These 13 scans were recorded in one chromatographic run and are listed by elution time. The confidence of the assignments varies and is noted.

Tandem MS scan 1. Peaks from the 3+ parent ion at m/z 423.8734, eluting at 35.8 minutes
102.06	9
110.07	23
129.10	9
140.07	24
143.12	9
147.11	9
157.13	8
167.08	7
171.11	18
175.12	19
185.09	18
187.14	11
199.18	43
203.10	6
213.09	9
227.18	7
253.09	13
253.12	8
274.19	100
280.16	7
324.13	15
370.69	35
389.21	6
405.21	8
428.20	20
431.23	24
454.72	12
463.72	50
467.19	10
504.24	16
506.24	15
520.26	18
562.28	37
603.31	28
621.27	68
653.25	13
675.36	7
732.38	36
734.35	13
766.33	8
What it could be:
* ETLADHVDDVR [high, 99%]
Calculated monoisotopic mass: 1268.5997 Da
Error: -1.0 ppm
Bonds covered: 9 of 10
Neutral mass: 1268.598 Da
Fragment matches:
102.06	9	a1
110.07	23	imm(H)
129.10	9	none
140.07	24	none
143.12	9	none
147.11	9	none
157.13	8	none
167.08	7	none
171.11	18	none
175.12	19	y1
185.09	18	none
187.14	11	none
199.18	43	none
203.10	6	a2
213.09	9	b2-H2O
227.18	7	none
253.09	13	DH internal
253.12	8	none
274.19	100	y2
280.16	7	none
324.13	15	ADH internal
370.69	35	y6^2
389.21	6	y3
405.21	8	none
428.20	20	y7^2
431.23	24	none
454.72	12	y8-H2O^2
463.72	50	y8^2
467.19	10	DHVD internal
504.24	16	y4
506.24	15	none
520.26	18	y9^2
562.28	37	y10-NH3^2
603.31	28	y5
621.27	68	none
653.25	13	none
675.36	7	none
732.38	36	none
734.35	13	none
766.33	8	none

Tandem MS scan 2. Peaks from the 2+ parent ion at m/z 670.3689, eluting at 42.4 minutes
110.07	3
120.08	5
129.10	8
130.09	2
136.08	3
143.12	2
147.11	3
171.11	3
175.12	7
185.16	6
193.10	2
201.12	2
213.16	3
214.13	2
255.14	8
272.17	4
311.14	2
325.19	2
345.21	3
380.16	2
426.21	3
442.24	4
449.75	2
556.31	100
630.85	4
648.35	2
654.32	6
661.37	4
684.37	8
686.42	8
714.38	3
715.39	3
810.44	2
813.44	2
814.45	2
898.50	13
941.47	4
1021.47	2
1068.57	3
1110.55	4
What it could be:
* LDGRPDTLTVPR [fairly high, 90%]
Calculated monoisotopic mass: 1338.7256 Da
Error: -1.7 ppm
Bonds covered: 5 of 11
Neutral mass: 1338.723 Da
Fragment matches:
110.07	3	none
120.08	5	none
129.10	8	none
130.09	2	none
136.08	3	none
143.12	2	none
147.11	3	none
171.11	3	none
175.12	7	y1
185.16	6	none
193.10	2	none
201.12	2	a2
213.16	3	none
214.13	2	GR internal
255.14	8	y2-NH3
272.17	4	y2
311.14	2	none
325.19	2	none
345.21	3	none
380.16	2	none
426.21	3	DGRP internal
442.24	4	b4
449.75	2	y8^2
556.31	100	y10^2
630.85	4	none
648.35	2	none
654.32	6	b6
661.37	4	p-H2O^2
684.37	8	none
686.42	8	y6
714.38	3	none
715.39	3	none
810.44	2	none
813.44	2	none
814.45	2	none
898.50	13	y8
941.47	4	none
1021.47	2	none
1068.57	3	b10
1110.55	4	none

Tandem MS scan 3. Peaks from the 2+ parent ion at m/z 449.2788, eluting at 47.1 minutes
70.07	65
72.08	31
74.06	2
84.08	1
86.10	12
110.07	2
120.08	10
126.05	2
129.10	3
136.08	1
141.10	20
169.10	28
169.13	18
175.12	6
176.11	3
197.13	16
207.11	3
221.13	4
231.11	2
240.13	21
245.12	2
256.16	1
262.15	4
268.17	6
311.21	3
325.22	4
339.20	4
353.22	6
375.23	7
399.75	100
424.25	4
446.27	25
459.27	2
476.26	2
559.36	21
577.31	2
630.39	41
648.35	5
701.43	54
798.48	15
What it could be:
* VPAALAISR [low, 60%]
* VPAALALSR [very low, 35%]
Neutral mass: 896.543 Da
Fragment matches, taking the likeliest candidate:
70.07	65	imm(P)
72.08	31	imm(V)
74.06	2	none
84.08	1	none
86.10	12	imm(L/I)
110.07	2	none
120.08	10	none
126.05	2	none
129.10	3	none
136.08	1	none
141.10	20	PA-CO internal
169.10	28	PA internal
169.13	18	a2
175.12	6	y1
176.11	3	none
197.13	16	b2
207.11	3	none
221.13	4	none
231.11	2	none
240.13	21	PAA internal
245.12	2	y2-NH3
256.16	1	AAL internal
262.15	4	y2
268.17	6	b3
311.21	3	a4
325.22	4	none
339.20	4	b4
353.22	6	PAAL internal
375.23	7	y3
399.75	100	y8^2
424.25	4	PAALA internal
446.27	25	y4
459.27	2	none
476.26	2	none
559.36	21	y5
577.31	2	none
630.39	41	y6
648.35	5	none
701.43	54	y7
798.48	15	y8

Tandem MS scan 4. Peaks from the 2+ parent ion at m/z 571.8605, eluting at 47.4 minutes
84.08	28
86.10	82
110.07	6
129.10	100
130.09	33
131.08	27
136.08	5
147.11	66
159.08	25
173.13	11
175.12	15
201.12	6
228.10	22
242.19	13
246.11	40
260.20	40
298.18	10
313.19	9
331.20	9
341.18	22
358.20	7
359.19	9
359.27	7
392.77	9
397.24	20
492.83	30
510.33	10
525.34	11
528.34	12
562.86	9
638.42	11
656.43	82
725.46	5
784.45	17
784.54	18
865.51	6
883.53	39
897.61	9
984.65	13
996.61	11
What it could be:
* SASLKPSIVIK [high, 99%]
Calculated monoisotopic mass: 1141.7071 Da
Error: -0.5 ppm
Bonds covered: 8 of 10
Neutral mass: 1141.706 Da
Fragment matches:
84.08	28	imm(K-NH3)
86.10	82	imm(L/I)
110.07	6	none
129.10	100	y1-H2O
130.09	33	y1-NH3
131.08	27	a2
136.08	5	none
147.11	66	y1
159.08	25	b2
173.13	11	SL-CO internal
175.12	15	none
201.12	6	SL internal
228.10	22	b3-H2O
242.19	13	y2-H2O
246.11	40	b3
260.20	40	y2
298.18	10	PSI internal
313.19	9	KPS internal
331.20	9	a4
341.18	22	b4-H2O
358.20	7	none
359.19	9	b4
359.27	7	y3
392.77	9	y7^2
397.24	20	PSIV internal
492.83	30	y9^2
510.33	10	PSIVI internal
525.34	11	none
528.34	12	y10^2
562.86	9	p-H2O^2
638.42	11	y6-H2O
656.43	82	y6
725.46	5	none
784.45	17	b8
784.54	18	y7
865.51	6	b9-H2O
883.53	39	b9
897.61	9	y8
984.65	13	y9
996.61	11	b10

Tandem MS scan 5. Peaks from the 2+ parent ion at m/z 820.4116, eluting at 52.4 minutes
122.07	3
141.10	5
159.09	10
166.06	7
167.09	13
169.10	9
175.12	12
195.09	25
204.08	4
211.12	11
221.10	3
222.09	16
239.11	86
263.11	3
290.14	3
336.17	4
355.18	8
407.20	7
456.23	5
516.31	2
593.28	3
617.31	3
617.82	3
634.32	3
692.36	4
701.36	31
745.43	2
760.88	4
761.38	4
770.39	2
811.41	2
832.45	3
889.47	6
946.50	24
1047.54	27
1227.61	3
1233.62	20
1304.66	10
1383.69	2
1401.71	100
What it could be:
* THPAWTGGSTQLLDR [high, 99%]
Calculated monoisotopic mass: 1638.8114 Da
Error: -1.7 ppm
Bonds covered: 11 of 14
Neutral mass: 1638.809 Da
Fragment matches:
122.07	3	none
141.10	5	PA-CO internal
159.09	10	imm(W)
166.06	7	none
167.09	13	none
169.10	9	PA internal
175.12	12	y1
195.09	25	none
204.08	4	none
211.12	11	a2
221.10	3	b2-H2O
222.09	16	none
239.11	86	b2
263.11	3	none
290.14	3	y2
336.17	4	b3
355.18	8	PAW internal
407.20	7	b4
456.23	5	PAWT internal
516.31	2	y4
593.28	3	b5
617.31	3	y11^2
617.82	3	none
634.32	3	none
692.36	4	y13-H2O^2
701.36	31	y13^2
745.43	2	y6
760.88	4	y14-H2O^2
761.38	4	y14-H2O^2+i
770.39	2	none
811.41	2	p-H2O^2
832.45	3	y7
889.47	6	y8
946.50	24	y9
1047.54	27	y10
1227.61	3	none
1233.62	20	y11
1304.66	10	y12
1383.69	2	y13-H2O
1401.71	100	y13

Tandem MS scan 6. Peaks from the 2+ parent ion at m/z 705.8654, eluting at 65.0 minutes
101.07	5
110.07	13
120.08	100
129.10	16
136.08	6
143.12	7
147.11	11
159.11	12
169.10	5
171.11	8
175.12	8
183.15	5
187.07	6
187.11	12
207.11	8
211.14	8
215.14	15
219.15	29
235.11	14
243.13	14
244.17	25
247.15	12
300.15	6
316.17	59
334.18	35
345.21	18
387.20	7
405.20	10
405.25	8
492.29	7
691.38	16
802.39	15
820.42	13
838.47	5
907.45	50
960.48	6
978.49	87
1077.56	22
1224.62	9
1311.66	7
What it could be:
* VSFVASEAQFTPK [high, 99%]
Calculated monoisotopic mass: 1409.7191 Da
Error: -2.0 ppm
Bonds covered: 11 of 12
Neutral mass: 1409.716 Da
Fragment matches:
101.07	5	imm(Q)
110.07	13	none
120.08	100	imm(F)
129.10	16	y1-H2O
136.08	6	none
143.12	7	VA-CO internal
147.11	11	y1
159.11	12	a2
169.10	5	b2-H2O
171.11	8	VA internal
175.12	8	none
183.15	5	none
187.07	6	none
187.11	12	b2
207.11	8	SF-CO internal
211.14	8	none
215.14	15	none
219.15	29	FV-CO internal
235.11	14	SF internal
243.13	14	none
244.17	25	y2
247.15	12	FV internal
300.15	6	none
316.17	59	b3-H2O
334.18	35	b3
345.21	18	y3
387.20	7	none
405.20	10	none
405.25	8	none
492.29	7	y4
691.38	16	y6
802.39	15	none
820.42	13	y7
838.47	5	none
907.45	50	y8
960.48	6	y9-H2O
978.49	87	y9
1077.56	22	y10
1224.62	9	y11
1311.66	7	y12

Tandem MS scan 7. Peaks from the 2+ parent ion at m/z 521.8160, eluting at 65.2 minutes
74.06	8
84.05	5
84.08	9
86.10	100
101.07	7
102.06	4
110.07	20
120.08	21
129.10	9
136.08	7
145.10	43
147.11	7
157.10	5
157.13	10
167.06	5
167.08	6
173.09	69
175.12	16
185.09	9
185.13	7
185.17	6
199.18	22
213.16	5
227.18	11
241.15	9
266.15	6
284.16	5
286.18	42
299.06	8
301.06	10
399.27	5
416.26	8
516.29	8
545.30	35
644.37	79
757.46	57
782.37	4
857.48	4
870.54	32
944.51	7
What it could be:
* TALLVEQLR [high, 99%]
Calculated monoisotopic mass: 1041.6182 Da
Error: -0.8 ppm
Bonds covered: 6 of 8
Neutral mass: 1041.617 Da
Fragment matches:
74.06	8	a1
84.05	5	imm(E-H2O)
84.08	9	none
86.10	100	imm(L/I)
101.07	7	imm(Q)
102.06	4	imm(E)
110.07	20	none
120.08	21	none
129.10	9	none
136.08	7	none
145.10	43	a2
147.11	7	none
157.10	5	none
157.13	10	AL-CO internal
167.06	5	none
167.08	6	none
173.09	69	b2
175.12	16	y1
185.09	9	none
185.13	7	AL internal
185.17	6	LV-CO internal
199.18	22	LL-CO internal
213.16	5	LV internal
227.18	11	LL internal
241.15	9	none
266.15	6	none
284.16	5	none
286.18	42	b3
299.06	8	none
301.06	10	none
399.27	5	none
416.26	8	y3
516.29	8	none
545.30	35	y4
644.37	79	y5
757.46	57	y6
782.37	4	none
857.48	4	none
870.54	32	y7
944.51	7	none

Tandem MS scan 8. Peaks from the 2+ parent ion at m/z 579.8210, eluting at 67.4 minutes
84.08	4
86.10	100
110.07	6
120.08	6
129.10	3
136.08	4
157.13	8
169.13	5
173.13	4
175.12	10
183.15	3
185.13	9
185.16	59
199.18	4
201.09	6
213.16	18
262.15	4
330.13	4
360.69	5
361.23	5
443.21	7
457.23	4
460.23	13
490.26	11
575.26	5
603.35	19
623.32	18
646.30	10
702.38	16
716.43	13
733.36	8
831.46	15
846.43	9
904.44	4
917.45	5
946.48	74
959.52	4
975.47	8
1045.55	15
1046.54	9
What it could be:
* LVDDLLEVSR [fairly high, 95%]
Calculated monoisotopic mass: 1157.6292 Da
Error: -1.5 ppm
Bonds covered: 8 of 9
Neutral mass: 1157.627 Da
Fragment matches:
84.08	4	none
86.10	100	imm(L/I)
110.07	6	none
120.08	6	none
129.10	3	none
136.08	4	none
157.13	8	none
169.13	5	none
173.13	4	none
175.12	10	y1
183.15	3	none
185.13	9	none
185.16	59	a2
199.18	4	none
201.09	6	none
213.16	18	b2
262.15	4	y2
330.13	4	VDD internal
360.69	5	none
361.23	5	none
443.21	7	b4
457.23	4	DDLL internal
460.23	13	none
490.26	11	y4
575.26	5	none
603.35	19	y5
623.32	18	none
646.30	10	none
702.38	16	none
716.43	13	y6
733.36	8	none
831.46	15	y7
846.43	9	none
904.44	4	none
917.45	5	none
946.48	74	y8
959.52	4	none
975.47	8	none
1045.55	15	y9
1046.54	9	none

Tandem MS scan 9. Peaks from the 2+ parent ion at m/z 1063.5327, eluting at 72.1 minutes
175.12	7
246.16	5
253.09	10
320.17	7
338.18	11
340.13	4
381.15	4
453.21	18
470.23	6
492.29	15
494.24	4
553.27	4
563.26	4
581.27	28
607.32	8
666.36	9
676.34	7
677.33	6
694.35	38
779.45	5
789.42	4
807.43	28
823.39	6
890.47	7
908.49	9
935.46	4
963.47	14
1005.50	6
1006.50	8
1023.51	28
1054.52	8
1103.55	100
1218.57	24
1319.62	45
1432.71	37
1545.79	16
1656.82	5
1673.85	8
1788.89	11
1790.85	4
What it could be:
* LSHDQLLTDPAQAEDFVAR [high, 99%]
Calculated monoisotopic mass: 2125.0440 Da
Error: +3.2 ppm
Bonds covered: 14 of 18
Neutral mass: 2125.051 Da
Fragment matches:
175.12	7	y1
246.16	5	y2
253.09	10	HD internal
320.17	7	b3-H2O
338.18	11	b3
340.13	4	SHD internal
381.15	4	HDQ internal
453.21	18	b4
470.23	6	none
492.29	15	y4
494.24	4	HDQL internal
553.27	4	a5
563.26	4	b5-H2O
581.27	28	b5
607.32	8	y5
666.36	9	a6
676.34	7	b6-H2O
677.33	6	b6-NH3
694.35	38	b6
779.45	5	a7
789.42	4	b7-H2O
807.43	28	b7
823.39	6	none
890.47	7	b8-H2O
908.49	9	b8
935.46	4	y8
963.47	14	y17^2
1005.50	6	b9-H2O
1006.50	8	y9
1023.51	28	b9
1054.52	8	p-H2O^2
1103.55	100	y10
1218.57	24	y11
1319.62	45	y12
1432.71	37	y13
1545.79	16	y14
1656.82	5	y15-NH3
1673.85	8	y15
1788.89	11	y16
1790.85	4	none

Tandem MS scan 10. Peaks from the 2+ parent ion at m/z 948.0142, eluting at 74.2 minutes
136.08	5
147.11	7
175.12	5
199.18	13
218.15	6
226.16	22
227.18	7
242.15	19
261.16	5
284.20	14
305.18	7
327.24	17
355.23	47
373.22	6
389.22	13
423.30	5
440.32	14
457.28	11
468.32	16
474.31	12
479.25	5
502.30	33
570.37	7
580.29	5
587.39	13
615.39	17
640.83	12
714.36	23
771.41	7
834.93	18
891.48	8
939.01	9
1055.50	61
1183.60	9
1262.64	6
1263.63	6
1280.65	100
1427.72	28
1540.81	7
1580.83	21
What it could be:
* ILGALFPKPSSGFTSSTGK [high, 99%]
Calculated monoisotopic mass: 1894.0200 Da
Error: -3.3 ppm
Bonds covered: 12 of 18
Neutral mass: 1894.014 Da
Fragment matches:
136.08	5	none
147.11	7	y1
175.12	5	none
199.18	13	a2
218.15	6	none
226.16	22	PK internal
227.18	7	b2
242.15	19	LGA internal
261.16	5	LF internal
284.20	14	b3
305.18	7	y3
327.24	17	a4
355.23	47	b4
373.22	6	FPK internal
389.22	13	GALF internal
423.30	5	none
440.32	14	a5
457.28	11	none
468.32	16	b5
474.31	12	none
479.25	5	y5
502.30	33	none
570.37	7	none
580.29	5	y6
587.39	13	a6
615.39	17	b6
640.83	12	y13^2
714.36	23	y14^2
771.41	7	none
834.93	18	y17^2
891.48	8	y18^2
939.01	9	p-H2O^2
1055.50	61	y11
1183.60	9	y12
1262.64	6	y13-H2O
1263.63	6	y13-NH3
1280.65	100	y13
1427.72	28	y14
1540.81	7	y15
1580.83	21	none

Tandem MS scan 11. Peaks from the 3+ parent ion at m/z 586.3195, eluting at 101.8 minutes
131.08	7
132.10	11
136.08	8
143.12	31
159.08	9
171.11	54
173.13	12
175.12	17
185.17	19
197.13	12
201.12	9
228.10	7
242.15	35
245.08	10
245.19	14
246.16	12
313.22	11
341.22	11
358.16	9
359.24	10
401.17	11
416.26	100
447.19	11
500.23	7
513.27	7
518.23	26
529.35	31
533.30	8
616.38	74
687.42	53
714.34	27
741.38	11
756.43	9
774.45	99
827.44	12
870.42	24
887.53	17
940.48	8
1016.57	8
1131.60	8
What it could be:
* VAAVGDLDELSASLGLAR [fairly high, 95%]
Calculated monoisotopic mass: 1755.9367 Da
Error: -0.0 ppm
Bonds covered: 15 of 17
Neutral mass: 1755.937 Da
Fragment matches:
131.08	7	SA-CO internal
132.10	11	none
136.08	8	none
143.12	31	a2
159.08	9	SA internal
171.11	54	b2
173.13	12	LS-CO internal
175.12	17	y1
185.17	19	none
197.13	12	none
201.12	9	LS internal
228.10	7	none
242.15	35	b3
245.08	10	DE internal
245.19	14	none
246.16	12	y2
313.22	11	a4
341.22	11	b4
358.16	9	LDE internal
359.24	10	y3
401.17	11	none
416.26	100	y4
447.19	11	none
500.23	7	none
513.27	7	b6
518.23	26	none
529.35	31	y5
533.30	8	none
616.38	74	y6
687.42	53	y7
714.34	27	none
741.38	11	b8
756.43	9	y8-H2O
774.45	99	y8
827.44	12	none
870.42	24	b9
887.53	17	y9
940.48	8	none
1016.57	8	y10
1131.60	8	y11

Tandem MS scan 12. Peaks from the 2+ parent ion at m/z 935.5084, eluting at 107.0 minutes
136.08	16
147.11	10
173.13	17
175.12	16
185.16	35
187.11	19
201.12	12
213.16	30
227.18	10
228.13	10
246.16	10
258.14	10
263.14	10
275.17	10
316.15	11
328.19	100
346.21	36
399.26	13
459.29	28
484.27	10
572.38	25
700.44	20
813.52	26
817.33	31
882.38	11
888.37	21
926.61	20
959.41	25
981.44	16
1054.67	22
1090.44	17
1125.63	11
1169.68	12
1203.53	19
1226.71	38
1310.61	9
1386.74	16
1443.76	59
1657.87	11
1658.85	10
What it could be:
* VLDVGC[+57.0215]GDGALLQLLAQK [high, 99%]
Calculated monoisotopic mass: 1869.0030 Da
Error: -0.4 ppm
Bonds covered: 15 of 17
Neutral mass: 1869.002 Da
Fragment matches:
136.08	16	none
147.11	10	y1
173.13	17	none
175.12	16	none
185.16	35	a2
187.11	19	none
201.12	12	none
213.16	30	b2
227.18	10	LL internal
228.13	10	none
246.16	10	none
258.14	10	y2-NH3
263.14	10	none
275.17	10	y2
316.15	11	none
328.19	100	b3
346.21	36	y3
399.26	13	none
459.29	28	y4
484.27	10	b5
572.38	25	y5
700.44	20	y6
813.52	26	y7
817.33	31	none
882.38	11	none
888.37	21	none
926.61	20	y8
959.41	25	none
981.44	16	none
1054.67	22	y10
1090.44	17	none
1125.63	11	none
1169.68	12	y11
1203.53	19	none
1226.71	38	y12
1310.61	9	none
1386.74	16	y13
1443.76	59	y14
1657.87	11	y16
1658.85	10	none

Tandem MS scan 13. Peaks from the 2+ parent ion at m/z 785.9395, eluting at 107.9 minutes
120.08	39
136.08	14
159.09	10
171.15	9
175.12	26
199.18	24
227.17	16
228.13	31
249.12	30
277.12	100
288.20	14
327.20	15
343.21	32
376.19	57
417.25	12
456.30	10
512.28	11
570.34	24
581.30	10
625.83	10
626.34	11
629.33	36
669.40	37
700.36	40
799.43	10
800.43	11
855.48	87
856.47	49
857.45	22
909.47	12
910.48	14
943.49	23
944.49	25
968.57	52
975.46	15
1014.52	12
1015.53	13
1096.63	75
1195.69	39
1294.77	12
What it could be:
* FEVVQLWVNLPAR [high, 99%]
Calculated monoisotopic mass: 1569.8667 Da
Error: -1.5 ppm
Bonds covered: 10 of 12
Neutral mass: 1569.864 Da
Fragment matches:
120.08	39	imm(F)
136.08	14	none
159.09	10	imm(W)
171.15	9	none
175.12	26	y1
199.18	24	none
227.17	16	none
228.13	31	VQ internal
249.12	30	a2
277.12	100	b2
288.20	14	none
327.20	15	VVQ internal
343.21	32	y3
376.19	57	b3
417.25	12	none
456.30	10	y4
512.28	11	none
570.34	24	y5
581.30	10	none
625.83	10	none
626.34	11	none
629.33	36	none
669.40	37	y6
700.36	40	none
799.43	10	none
800.43	11	none
855.48	87	y7
856.47	49	none
857.45	22	none
909.47	12	none
910.48	14	none
943.49	23	none
944.49	25	none
968.57	52	y8
975.46	15	none
1014.52	12	none
1015.53	13	none
1096.63	75	y9
1195.69	39	y10
1294.77	12	y11
Probably co-isolated: LLGTFDYVLSSAAASGVAPDEIR, 3+, precursor 784.74. Ions: 227.17 is b2, 288.20 is y2, 417.25 is y3, 629.33 is y5, 700.36 is y6, 799.43 is y7, 909.47 is b8, 943.49 is y9, 1014.52 is y10

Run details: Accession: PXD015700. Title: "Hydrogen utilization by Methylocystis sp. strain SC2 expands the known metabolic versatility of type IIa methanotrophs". Sampled organism(s): Methylocystis hydrogenophila. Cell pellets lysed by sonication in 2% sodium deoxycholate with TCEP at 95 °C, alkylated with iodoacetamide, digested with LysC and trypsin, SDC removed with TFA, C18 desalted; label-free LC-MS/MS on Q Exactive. Sample conditions: strain: SC2; material: cells. The protease here was trypsin. Measured on Q Exactive.